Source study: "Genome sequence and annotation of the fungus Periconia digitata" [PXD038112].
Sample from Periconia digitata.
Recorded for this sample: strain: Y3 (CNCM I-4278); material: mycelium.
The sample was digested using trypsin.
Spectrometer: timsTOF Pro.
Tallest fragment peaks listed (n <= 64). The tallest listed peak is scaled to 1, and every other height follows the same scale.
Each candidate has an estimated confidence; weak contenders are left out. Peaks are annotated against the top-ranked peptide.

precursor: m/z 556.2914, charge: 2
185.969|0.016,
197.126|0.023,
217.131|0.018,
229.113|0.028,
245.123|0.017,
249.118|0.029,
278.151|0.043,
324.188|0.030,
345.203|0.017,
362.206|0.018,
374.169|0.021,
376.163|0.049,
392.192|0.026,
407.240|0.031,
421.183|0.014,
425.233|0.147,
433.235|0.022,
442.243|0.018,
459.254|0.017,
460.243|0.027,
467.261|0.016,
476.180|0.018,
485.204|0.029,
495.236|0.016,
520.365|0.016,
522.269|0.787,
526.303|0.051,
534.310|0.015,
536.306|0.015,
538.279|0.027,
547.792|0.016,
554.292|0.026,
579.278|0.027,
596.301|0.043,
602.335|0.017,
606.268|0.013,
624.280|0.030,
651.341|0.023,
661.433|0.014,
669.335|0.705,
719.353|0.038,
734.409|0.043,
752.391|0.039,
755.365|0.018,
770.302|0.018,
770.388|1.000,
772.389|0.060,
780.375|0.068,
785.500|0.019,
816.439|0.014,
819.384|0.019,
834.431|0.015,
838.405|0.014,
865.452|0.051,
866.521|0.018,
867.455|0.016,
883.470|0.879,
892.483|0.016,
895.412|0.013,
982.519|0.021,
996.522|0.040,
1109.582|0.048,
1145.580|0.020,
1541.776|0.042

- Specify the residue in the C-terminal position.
  It is lysine (K).

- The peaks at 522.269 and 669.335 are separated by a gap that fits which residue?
  The spacing comes out at 147.066. That corresponds to phenylalanine (F), residue mass 147.068.

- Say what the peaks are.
  y_2 at 278.151, y_4 at 522.269, y_5 at 669.335, y_6 at 770.388, y_7 at 883.470, y_7²⁺ at 442.243, y_8 at 982.519, b_2 at 229.113, b_7 at 834.431, y_7-H2O at 865.452, y_7-H2O²⁺ at 433.235, b_3-H2O at 324.188, b_4-H2O at 425.233, int LTF at 362.206, int PFM at 376.163, int FPF at 392.192, int LTFP at 459.254

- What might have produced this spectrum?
  EVLTFPFMK
Posterior probability: 0.99